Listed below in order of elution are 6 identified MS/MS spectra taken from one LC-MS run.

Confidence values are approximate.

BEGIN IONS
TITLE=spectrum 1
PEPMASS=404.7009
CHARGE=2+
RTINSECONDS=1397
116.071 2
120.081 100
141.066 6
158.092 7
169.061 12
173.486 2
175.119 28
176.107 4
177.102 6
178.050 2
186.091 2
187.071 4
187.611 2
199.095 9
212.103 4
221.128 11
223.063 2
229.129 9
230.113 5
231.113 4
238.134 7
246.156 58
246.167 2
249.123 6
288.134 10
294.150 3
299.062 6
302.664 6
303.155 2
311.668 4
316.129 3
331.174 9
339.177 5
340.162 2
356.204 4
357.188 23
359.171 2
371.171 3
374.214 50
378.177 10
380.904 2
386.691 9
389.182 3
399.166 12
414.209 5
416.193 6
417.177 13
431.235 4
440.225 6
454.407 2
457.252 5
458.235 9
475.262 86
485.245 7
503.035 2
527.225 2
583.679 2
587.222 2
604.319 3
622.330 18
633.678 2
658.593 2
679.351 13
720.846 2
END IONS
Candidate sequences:
1. EGFTQAR, probability 0.99
Mods: none
Chemical formula: C34H53N11O12
Residues the ladder does not order: none
Peak annotations: immonium F = 120.081, y1-NH3 = 158.092, b2-H2O = 169.061, y1 = 175.119, b2 = 187.071, int TQ-H2O = 212.103, int FT-CO = 221.128, y2-NH3 = 229.129, int TQ = 230.113, int FT-H2O = 231.113, y4 2+ = 238.134, y2 = 246.156, int FT = 249.123, y5-H2O 2+ = 302.664, y5-NH3 2+ = 303.155, y5 2+ = 311.668, b3-H2O = 316.129, y6-H2O 2+ = 331.174, y3-H2O = 356.204, y3-NH3 = 357.188, y3 = 374.214, b4-H2O = 417.177, y4-H2O = 457.252, y4-NH3 = 458.235, y4 = 475.262, y5-H2O = 604.319, y5 = 622.330, y6 = 679.351

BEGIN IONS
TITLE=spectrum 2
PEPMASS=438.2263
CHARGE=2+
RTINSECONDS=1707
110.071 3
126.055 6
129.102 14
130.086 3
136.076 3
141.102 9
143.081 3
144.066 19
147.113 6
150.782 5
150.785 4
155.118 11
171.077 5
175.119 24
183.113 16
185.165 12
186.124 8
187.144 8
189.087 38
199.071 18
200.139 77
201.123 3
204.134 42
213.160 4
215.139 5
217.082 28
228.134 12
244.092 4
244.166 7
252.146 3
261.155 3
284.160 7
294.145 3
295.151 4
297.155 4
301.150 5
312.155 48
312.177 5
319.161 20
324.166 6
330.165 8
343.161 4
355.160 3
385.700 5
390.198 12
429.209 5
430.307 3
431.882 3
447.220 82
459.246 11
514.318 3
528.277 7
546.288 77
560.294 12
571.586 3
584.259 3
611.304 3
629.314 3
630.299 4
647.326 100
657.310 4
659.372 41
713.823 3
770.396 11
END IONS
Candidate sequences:
1. DTLVGADGK, probability 0.99
Mods: none
Chemical formula: C36H62N10O15
Residues the ladder does not order: D1-T2
Peak annotations: y1-H2O = 129.102, y1-NH3 = 130.086, y1 = 147.113, int LV-CO = 185.165, y2-H2O = 186.124, int TL-CO = 187.144, a2 = 189.087, b2-H2O = 199.071, y2 = 204.134, int LV = 213.160, int TL = 215.139, b2 = 217.082, int VGA = 228.134, int GAD = 244.092, y3-H2O = 301.150, b3-H2O = 312.155, y3 = 319.161, b3 = 330.165, int VGAD = 343.161, y4 = 390.198, y5-H2O = 429.209, y5 = 447.220, y6-H2O = 528.277, y6 = 546.288, y7 = 659.372

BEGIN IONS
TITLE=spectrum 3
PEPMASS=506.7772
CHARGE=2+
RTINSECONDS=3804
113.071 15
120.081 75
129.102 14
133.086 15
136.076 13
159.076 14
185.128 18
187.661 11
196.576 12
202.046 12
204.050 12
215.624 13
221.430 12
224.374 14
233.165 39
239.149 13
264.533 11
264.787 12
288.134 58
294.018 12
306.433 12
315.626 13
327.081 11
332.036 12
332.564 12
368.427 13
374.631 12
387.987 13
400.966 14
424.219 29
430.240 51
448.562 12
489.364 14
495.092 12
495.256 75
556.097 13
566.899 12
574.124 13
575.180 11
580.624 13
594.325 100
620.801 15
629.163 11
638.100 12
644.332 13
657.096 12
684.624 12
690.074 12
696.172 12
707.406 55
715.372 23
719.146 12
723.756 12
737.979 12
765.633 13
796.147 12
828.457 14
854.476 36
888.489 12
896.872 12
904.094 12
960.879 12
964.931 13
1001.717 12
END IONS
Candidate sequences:
1. GTFIVAGGYK, probability 0.99
Mods: none
Chemical formula: C48H73N11O13
Residues the ladder does not order: G1-T2, G7-K10
Peak annotations: immonium F = 120.081, y1-H2O = 129.102, immonium Y = 136.076, b2 = 159.076, b3-H2O = 288.134, y4 = 424.219, y5 = 495.256, y6 = 594.325, y7 = 707.406, y8 = 854.476
Further peaks fit a co-eluting peptide: ALLAVDPSAR (2+, m/z 506.79): b2 = 185.128, y4 = 430.240, y6 = 644.332, y7 = 715.372, y8 = 828.457

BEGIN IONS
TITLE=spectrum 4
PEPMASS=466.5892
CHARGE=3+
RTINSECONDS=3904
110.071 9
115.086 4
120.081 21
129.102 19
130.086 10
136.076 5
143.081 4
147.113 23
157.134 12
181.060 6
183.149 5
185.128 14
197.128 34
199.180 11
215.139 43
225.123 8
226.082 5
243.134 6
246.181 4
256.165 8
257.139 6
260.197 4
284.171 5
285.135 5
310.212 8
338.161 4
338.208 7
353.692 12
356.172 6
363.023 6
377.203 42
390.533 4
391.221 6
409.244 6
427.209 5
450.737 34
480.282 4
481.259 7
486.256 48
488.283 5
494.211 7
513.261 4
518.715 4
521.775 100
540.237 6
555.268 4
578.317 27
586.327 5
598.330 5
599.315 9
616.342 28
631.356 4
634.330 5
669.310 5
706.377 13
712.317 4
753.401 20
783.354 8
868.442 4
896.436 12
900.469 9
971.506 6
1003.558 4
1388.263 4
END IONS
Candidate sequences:
1. ELIAAFHQNNIK, probability 0.99
Mods: none
Chemical formula: C63H100N18O18
Residues the ladder does not order: E1-L2
Peak annotations: immonium H = 110.071, int AA-CO = 115.086, immonium F = 120.081, y1-H2O = 129.102, y1-NH3 = 130.086, int AA = 143.081, y1 = 147.113, int IA-CO = 157.134, int IA = 185.128, a2 = 215.139, b2-H2O = 225.123, b2 = 243.134, int IAA = 256.165, int FH-CO = 257.139, y2 = 260.197, int FH = 285.135, b3-H2O = 338.208, int AFH = 356.172, y6 2+ = 377.203, b4-H2O = 409.244, int AAFH = 427.209, y7 2+ = 450.737, b5-H2O = 480.282, y8 2+ = 486.256, y4 = 488.283, int HQNN = 494.211, y9-NH3 2+ = 513.261, y9 2+ = 521.775, y10 2+ = 578.317, y5-NH3 = 599.315, y5 = 616.342, y6 = 753.401, y7 = 900.469, y8 = 971.506

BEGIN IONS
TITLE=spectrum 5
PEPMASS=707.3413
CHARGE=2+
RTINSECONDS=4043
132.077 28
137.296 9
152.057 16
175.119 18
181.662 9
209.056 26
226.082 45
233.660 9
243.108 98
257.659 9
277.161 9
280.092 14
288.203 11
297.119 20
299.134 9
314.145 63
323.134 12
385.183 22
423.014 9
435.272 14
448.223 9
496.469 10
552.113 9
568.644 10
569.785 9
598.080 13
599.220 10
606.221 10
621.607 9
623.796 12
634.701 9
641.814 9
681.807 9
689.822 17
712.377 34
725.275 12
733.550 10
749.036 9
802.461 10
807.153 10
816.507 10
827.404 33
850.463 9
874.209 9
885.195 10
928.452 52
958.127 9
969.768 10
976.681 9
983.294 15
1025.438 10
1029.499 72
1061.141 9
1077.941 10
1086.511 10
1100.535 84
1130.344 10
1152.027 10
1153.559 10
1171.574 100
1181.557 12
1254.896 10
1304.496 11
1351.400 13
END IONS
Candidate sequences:
1. NQAATTDNYFLR, probability 0.99
Mods: none
Chemical formula: C61H92N18O21
Residues the ladder does not order: N1-Q2, N8-Y9
Peak annotations: y1 = 175.119, b2-NH3 = 226.082, b2 = 243.108, y2 = 288.203, b3-NH3 = 297.119, b3 = 314.145, b4 = 385.183, y3 = 435.272, y5 = 712.377, y6 = 827.404, y7 = 928.452, y8 = 1029.499, y9 = 1100.535, y10-H2O = 1153.559, y10 = 1171.574

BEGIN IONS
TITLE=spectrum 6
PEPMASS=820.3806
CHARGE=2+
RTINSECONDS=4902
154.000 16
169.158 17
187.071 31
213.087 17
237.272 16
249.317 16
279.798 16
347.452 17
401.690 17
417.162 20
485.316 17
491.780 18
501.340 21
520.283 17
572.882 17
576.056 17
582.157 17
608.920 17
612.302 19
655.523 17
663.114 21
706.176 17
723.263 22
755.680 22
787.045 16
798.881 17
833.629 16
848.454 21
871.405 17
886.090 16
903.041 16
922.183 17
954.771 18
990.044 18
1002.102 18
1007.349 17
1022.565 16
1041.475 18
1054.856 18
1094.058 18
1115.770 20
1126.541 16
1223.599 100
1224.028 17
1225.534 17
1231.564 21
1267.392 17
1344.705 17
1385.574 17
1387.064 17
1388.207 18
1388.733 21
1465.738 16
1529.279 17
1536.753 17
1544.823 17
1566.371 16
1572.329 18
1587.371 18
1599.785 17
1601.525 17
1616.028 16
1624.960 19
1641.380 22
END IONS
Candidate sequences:
1. GEETPDYSMEIQLK, probability 0.90
Mods: none
Chemical formula: C70H110N16O27S
Residues the ladder does not order: G1-E2, E3-T4, D6-Y7, S8-E10, I11-K14
Peak annotations: b2 = 187.071, b4 = 417.162, y4 = 501.340, y10 2+ = 612.302, y7 = 848.454, y9 = 1126.541, y10 = 1223.599

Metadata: The sample was obtained from Chlamydomonas reinhardtii. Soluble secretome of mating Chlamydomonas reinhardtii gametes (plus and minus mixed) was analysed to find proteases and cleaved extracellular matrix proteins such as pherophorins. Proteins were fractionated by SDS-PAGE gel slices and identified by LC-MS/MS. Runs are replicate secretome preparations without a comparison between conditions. Recorded for this sample: material: soluble secretome of mating gametes; extract: SDS-PAGE gel slice, tryptic digest. Digestion enzyme: trypsin. Measured on Orbitrap Fusion.